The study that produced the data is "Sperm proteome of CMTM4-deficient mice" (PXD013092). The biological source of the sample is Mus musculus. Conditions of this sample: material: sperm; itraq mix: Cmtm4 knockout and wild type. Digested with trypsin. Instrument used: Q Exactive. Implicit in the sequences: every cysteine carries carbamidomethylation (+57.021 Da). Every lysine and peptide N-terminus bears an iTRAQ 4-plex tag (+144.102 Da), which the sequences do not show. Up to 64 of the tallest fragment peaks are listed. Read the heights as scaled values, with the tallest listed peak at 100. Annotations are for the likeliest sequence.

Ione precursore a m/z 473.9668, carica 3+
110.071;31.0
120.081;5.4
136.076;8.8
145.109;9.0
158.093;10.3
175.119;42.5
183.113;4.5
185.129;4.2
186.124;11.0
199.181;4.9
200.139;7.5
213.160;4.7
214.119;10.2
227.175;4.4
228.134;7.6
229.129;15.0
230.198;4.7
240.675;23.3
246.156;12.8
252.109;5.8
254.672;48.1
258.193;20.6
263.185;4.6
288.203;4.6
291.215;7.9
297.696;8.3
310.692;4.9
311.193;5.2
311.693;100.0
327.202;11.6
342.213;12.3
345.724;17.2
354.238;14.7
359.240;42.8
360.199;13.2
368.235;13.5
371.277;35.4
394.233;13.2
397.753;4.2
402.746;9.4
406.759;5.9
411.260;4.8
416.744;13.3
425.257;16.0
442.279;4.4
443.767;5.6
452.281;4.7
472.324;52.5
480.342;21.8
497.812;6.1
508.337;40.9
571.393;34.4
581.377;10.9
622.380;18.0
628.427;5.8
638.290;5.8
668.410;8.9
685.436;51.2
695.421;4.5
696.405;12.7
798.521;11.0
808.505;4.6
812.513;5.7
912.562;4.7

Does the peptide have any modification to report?
None.

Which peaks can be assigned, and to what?
175.119: y1 | 246.156: y2 | 359.240: y3 | 472.324: y4 | 571.393: y5 | 685.436: y6 | 798.521: y7 | 912.562: y8 | 258.193: b1 | 371.277: b2 | 508.337: b3 | 254.672: b3 2+ | 622.380: b4 | 311.693: b4 2+ | 368.235: b5 2+ | 425.257: b6 2+ | 158.093: y1-NH3 | 229.129: y2-NH3 | 342.213: y3-NH3 | 668.410: y6-NH3 | 416.744: b6-NH3 2+ | 230.198: a1 | 480.342: a3 | 185.129: LA internal | 186.124: NV-CO internal | 199.181: IL-CO internal | 200.139: NL-CO internal | 213.160: VI internal | 214.119: NV internal | 227.175: IL internal | 228.134: NL internal | 252.109: HN internal | 327.202: LNV internal | 110.071: imm. H | 145.109: intact tag

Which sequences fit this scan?
LIHNLNVILAR (99%)

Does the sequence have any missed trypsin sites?
No missed cleavages.